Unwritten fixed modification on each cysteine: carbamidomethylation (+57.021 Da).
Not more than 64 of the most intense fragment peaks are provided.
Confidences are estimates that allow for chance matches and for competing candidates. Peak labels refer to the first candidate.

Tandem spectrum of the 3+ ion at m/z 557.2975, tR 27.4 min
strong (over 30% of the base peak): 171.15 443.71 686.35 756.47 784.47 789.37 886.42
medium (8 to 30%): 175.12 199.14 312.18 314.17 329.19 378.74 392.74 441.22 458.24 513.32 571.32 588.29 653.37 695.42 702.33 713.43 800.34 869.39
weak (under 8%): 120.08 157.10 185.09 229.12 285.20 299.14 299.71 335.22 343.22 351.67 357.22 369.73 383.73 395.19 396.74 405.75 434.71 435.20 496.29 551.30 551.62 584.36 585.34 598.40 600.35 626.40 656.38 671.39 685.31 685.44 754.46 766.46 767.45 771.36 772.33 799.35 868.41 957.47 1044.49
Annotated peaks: 175.12 y1 +R | 312.18 y2 +H | 441.22 y3 +E | 588.29 y4 +F | 702.33 y5 +N | 351.67 y5^2 | 789.37 y6 +S | 395.19 y6^2 | 886.42 y7 +P | 443.71 y7^2 | 1044.49 y9 +SA | 285.20 b2 +KR | 513.32 b4 +VE | 626.40 b5 +I | 713.43 b6 +S | 357.22 b6^2 | 784.47 b7 +A | 392.74 b7^2 | 685.31 y5-NH3 | 771.36 y6-H2O | 772.33 y6-NH3 | 868.41 y7-H2O | 869.39 y7-NH3 | 434.71 y7-H2O^2 | 435.20 y7-NH3^2 | 496.29 b4-NH3 | 695.42 b6-H2O | 766.46 b7-H2O | 767.45 b7-NH3 | 383.73 b7-H2O^2 | 598.40 a5 | 685.44 a6 | 756.47 a7 | 551.30 p-H2O^3 | 551.62 p-NH3^3 | 157.10 int PS-CO | 185.09 int PS | 229.12 int VE | 299.14 int PSN | 120.08 immonium F
First choice: KRVEISAPSNFEHR [0.99]
Modifications: none
Molecular formula: C72H116N24O22
Intensity explained: 63%
Bonds covered: 11 of 13
Species: Homo sapiens
Neutral mass: 1668.871 Da

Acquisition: Material from Homo sapiens was analysed. The digesting enzyme was trypsin. Fragmentation mode: HCD.